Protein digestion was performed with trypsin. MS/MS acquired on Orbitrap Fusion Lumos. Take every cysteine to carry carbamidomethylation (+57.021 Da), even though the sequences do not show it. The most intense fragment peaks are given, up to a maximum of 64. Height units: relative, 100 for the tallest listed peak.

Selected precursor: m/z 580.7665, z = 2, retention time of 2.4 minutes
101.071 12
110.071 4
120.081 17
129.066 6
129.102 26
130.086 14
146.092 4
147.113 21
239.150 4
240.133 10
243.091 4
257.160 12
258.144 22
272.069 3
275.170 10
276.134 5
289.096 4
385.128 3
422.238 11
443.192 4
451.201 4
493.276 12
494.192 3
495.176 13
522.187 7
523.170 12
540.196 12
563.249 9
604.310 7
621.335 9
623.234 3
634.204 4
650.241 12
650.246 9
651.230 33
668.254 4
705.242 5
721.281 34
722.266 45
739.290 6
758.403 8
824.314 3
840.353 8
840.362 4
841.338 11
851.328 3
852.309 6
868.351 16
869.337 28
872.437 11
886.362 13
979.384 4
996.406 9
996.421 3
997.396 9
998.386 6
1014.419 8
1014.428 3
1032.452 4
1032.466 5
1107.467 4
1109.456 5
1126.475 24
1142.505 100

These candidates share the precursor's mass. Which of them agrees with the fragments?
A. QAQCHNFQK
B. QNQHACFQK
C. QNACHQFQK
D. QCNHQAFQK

D, i.e. QCNHQAFQK. Looking at matched b and y ions, we get 7 for A, 7 for B, 7 for C and 13 for D.

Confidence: 0.99
Interpreted peaks: 101.071 -> a1, 110.071 -> immonium H, 120.081 -> immonium F, 129.102 -> y1-H2O, 130.086 -> y1-NH3, 147.113 -> y1, 257.160 -> y2-H2O, 258.144 -> y2-NH3, 272.069 -> b2-NH3, 275.170 -> y2, 276.134 -> internal FQ, 289.096 -> b2, 385.128 -> b3-H2O, 422.238 -> y3, 451.201 -> internal NHQA, 493.276 -> y4, 522.187 -> b4-H2O, 523.170 -> b4-NH3, 540.196 -> b4, 604.310 -> y5-NH3, 621.335 -> y5, 650.246 -> b5-H2O, 651.230 -> b5-NH3, 668.254 -> b5, 721.281 -> b6-H2O, 722.266 -> b6-NH3, 739.290 -> b6, 868.351 -> b7-H2O, 869.337 -> b7-NH3, 872.437 -> y7, 886.362 -> b7, 996.406 -> b8-H2O, 997.396 -> b8-NH3, 1014.419 -> b8, 1032.466 -> y8